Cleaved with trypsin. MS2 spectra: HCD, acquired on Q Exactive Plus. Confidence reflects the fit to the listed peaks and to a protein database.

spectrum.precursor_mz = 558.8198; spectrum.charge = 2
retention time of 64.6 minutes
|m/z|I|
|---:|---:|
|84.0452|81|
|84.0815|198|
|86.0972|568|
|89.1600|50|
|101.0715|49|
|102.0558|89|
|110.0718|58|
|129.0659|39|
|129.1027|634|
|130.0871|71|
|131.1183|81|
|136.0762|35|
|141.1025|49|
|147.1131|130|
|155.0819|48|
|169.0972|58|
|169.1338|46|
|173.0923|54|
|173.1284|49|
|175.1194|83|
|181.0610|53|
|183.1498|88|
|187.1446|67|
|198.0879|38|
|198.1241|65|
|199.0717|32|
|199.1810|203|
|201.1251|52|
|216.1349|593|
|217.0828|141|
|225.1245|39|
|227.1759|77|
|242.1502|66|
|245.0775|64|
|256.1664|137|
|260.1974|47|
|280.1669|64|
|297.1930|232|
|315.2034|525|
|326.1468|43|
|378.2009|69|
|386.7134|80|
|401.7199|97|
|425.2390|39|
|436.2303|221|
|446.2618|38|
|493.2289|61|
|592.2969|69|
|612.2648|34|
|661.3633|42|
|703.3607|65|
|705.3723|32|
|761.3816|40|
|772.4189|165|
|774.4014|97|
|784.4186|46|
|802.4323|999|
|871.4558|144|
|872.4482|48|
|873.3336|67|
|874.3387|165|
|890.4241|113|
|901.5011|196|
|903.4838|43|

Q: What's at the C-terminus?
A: Lysine, K.

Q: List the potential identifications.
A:
  SKVPLVDSSGK - 99%

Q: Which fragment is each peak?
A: 802.4323 [y(8)], 129.1027 [y(1)-H2O], 216.1349 [b(2)], 86.0972 [immonium L/I], 315.2034 [b(3)], 297.1930 [b(3)-H2O], 84.0815 [immonium K-NH3], 901.5011 [y(9)], 147.1131 [y(1)], 401.7199 [y(8)++], 130.0871 [y(1)-NH3], 378.2009 [y(4)], 592.2969 [y(6)], 198.1241 [b(2)-H2O], 493.2289 [y(5)], 784.4186 [y(8)-H2O], 425.2390 [int. PLVD]

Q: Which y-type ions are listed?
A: y1, y4, y5, y6, y8 and y9.

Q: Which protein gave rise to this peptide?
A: Melanoma-associated antigen B4 (Mageb4, A2A9R3), residues 542 to 552.